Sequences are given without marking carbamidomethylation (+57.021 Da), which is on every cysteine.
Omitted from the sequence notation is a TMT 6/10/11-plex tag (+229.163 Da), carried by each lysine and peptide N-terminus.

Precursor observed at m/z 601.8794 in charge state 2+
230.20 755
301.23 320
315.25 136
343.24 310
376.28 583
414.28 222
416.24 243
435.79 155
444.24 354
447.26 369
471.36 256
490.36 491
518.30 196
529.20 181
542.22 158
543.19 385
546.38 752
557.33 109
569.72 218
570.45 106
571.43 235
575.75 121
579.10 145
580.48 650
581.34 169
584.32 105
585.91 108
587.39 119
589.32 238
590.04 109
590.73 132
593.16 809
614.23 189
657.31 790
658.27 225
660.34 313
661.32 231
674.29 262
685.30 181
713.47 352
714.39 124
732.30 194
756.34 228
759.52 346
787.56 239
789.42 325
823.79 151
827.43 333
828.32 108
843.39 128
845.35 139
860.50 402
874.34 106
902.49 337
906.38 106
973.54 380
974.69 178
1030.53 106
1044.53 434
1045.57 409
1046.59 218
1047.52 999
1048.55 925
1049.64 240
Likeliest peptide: AIEAVGGK, very high
PTMs: only the fixed ones
Molecular formula: C48[13C]8H97N11[15N]2O15
Monoisotopic mass: 1201.7436 Da
Precursor mass error: +0.5 ppm
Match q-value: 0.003
Protein match: 50S ribosomal protein L7/L12 (rpl12, B1X4C6)
Position in protein: 118-125
Order not fixed by the main ion series: none
Fragment ions: 301.23 [b1+]; 376.28 [y1+]; 414.28 [b2+]; 416.24 [y2-NH3+]; 490.36 [y3+]; 543.19 [b3+]; 589.32 [y4+]; 593.16 [prec-H2O++]; 614.23 [b4+]; 660.34 [y5+]; 713.47 [b5+]; 714.39 [b5+ M+1]; 789.42 [y6+]; 827.43 [b7+]; 828.32 [b7+ M+1]; 902.49 [y7+]

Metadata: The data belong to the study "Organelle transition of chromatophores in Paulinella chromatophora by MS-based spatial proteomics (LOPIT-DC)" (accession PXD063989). Species of origin: Paulinella chromatophora. Sample details: material: cells; channels: 10 differential centrifugation fractions plus whole cell lysate. The proteins were cleaved with trypsin. Instrument: Orbitrap Fusion Lumos, CID. Fragment m/z values are accurate only to about 0.5.